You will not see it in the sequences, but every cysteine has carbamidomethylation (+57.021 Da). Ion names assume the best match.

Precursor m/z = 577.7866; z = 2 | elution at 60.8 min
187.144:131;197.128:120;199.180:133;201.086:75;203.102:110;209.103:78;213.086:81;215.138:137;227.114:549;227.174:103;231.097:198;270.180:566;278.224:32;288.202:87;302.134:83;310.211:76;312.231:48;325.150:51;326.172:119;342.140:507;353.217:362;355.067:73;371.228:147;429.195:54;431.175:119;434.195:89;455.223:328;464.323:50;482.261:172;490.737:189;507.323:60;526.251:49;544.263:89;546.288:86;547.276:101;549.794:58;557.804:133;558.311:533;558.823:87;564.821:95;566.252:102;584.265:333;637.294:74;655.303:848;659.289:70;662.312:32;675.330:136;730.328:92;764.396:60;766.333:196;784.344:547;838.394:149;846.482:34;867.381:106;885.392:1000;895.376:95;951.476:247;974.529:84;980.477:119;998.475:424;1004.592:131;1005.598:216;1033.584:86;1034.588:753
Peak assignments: y2 (227.114) | y3 (342.140) | y4 (455.223) | y5 (584.265) | y6 (655.303) | y7 (784.344) | y8 (885.392) | y9 (998.475) | b2 (270.180) | b3 (371.228) | y2-H2O (209.103) | y5-H2O (566.252) | y6-H2O (637.294) | y7-H2O (766.333) | y8-H2O (867.381) | y8-H2O^2+ (434.195) | y9-H2O^2+ (490.737) | b3-H2O (353.217) | b4-H2O (482.261) | int(LT-CO) (187.144) | int(LT-H2O) (197.128) | int(EA) (201.086) | int(TE-CO) (203.102) | int(TE-H2O) (213.086) | int(LT) (215.138) | int(TE) (231.097) | int(TEA) (302.134) | int(AEID) (429.195) | int(TEAE) (431.175)
What it could be:
1. [+43.0058]-ILTEAEIDAH (very strong, 99%)
Error: -2.5 ppm
Explained intensity: 64%
Protein: Proteasome subunit alpha type-6 (PSMA6, P60900)
Location: 229-238
Organism: Homo sapiens

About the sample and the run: The sample material stems from Homo sapiens. Fragmentation by HCD.